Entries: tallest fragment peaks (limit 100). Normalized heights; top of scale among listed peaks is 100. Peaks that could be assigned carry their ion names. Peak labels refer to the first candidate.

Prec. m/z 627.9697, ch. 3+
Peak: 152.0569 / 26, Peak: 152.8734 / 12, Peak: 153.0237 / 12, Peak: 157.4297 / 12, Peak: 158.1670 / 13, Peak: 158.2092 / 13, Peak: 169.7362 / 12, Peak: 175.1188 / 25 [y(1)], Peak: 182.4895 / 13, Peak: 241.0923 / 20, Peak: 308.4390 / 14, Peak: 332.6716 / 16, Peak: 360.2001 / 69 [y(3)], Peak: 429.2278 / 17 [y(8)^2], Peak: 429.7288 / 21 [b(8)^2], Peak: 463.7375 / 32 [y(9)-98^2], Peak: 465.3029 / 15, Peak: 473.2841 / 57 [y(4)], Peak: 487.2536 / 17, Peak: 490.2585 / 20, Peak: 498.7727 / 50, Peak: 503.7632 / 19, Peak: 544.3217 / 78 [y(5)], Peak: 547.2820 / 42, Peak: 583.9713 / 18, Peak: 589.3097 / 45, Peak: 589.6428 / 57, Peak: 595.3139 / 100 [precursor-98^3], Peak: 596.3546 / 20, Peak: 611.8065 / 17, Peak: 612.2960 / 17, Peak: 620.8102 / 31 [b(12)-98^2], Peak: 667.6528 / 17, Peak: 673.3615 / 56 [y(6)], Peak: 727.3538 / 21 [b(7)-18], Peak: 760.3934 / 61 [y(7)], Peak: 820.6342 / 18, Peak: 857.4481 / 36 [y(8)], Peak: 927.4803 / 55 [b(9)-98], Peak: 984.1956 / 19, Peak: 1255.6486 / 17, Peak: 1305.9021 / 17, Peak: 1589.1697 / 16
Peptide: KAISEESLS(+79.97)PSEAIANR
Conf.: 0.80
Next best: KAISEES(+79.97)LSPSEAIANR [0.10]; KAIS(+79.97)EESLSPSEAIANR [0.05]

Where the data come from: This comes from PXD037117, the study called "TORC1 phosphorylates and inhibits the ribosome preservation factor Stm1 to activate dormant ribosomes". Organisms in this study: Saccharomyces cerevisiae and Homo sapiens. Sample conditions: extract: phosphopeptides (Fe(III)-IMAC enrichment). Spectra were acquired on Orbitrap Fusion Lumos.